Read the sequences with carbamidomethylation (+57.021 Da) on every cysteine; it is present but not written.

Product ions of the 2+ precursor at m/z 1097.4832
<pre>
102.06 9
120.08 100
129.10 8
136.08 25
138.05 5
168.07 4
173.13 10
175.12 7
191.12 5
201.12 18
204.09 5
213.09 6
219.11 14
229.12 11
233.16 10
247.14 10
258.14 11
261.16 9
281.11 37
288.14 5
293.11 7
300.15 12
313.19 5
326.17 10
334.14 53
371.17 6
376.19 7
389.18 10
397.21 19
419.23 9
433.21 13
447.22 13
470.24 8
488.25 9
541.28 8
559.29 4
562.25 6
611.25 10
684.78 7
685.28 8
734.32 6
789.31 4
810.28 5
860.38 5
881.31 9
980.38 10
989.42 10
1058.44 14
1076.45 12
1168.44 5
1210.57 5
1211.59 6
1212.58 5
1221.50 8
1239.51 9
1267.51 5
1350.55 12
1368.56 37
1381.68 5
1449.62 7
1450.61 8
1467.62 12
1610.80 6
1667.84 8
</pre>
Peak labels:
imm E	102.06
imm F	120.08
imm Y	136.08
a2	173.13
internal FA-CO	191.12
b2	201.12
internal FA	219.11
internal EV	229.12
internal LF-CO	233.16
internal VF	247.14
b3	258.14
internal LF	261.16
y2	281.11
internal VGM	288.14
internal YE	293.11
internal ADL	300.15
internal FAD	334.14
b4-H2O	371.17
y3-H2O	376.19
b4	389.18
internal VFAD	433.21
internal EVFA	447.22
b5-H2O	470.24
b5	488.25
b6-H2O	541.28
b6	559.29
y5-H2O	562.25
b9	860.38
b10	989.42
b11-H2O	1058.44
b11	1076.45
b12-H2O	1221.50
b12	1239.51
b13-H2O	1350.55
b13	1368.56
b14-H2O	1449.62
b14-H2O 13C	1450.61
b14	1467.62
Best candidate: TVGMVAGDEESYEVFADLFD - near certain
Modifications: none
Chemical formula: C97H140N20O36S
Theoretical neutral mass: 2192.9460 Da
Precursor error: +2.7 ppm
Explained intensity: 75%
Cleavages seen: 12 of 19
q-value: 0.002
Protein match: Creatine kinase S-type, mitochondrial (CKMT2, P17540)
Precursor neutral mass: 2192.952 Da

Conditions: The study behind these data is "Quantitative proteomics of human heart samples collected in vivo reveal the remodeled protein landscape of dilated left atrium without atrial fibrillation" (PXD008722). The material is from Homo sapiens. The sample: material: right atrium biopsy; clinical group: mitral valve regurgitation; fraction: 4. Digestion enzyme: trypsin. Instrument = Q Exactive; fragmentation = HCD.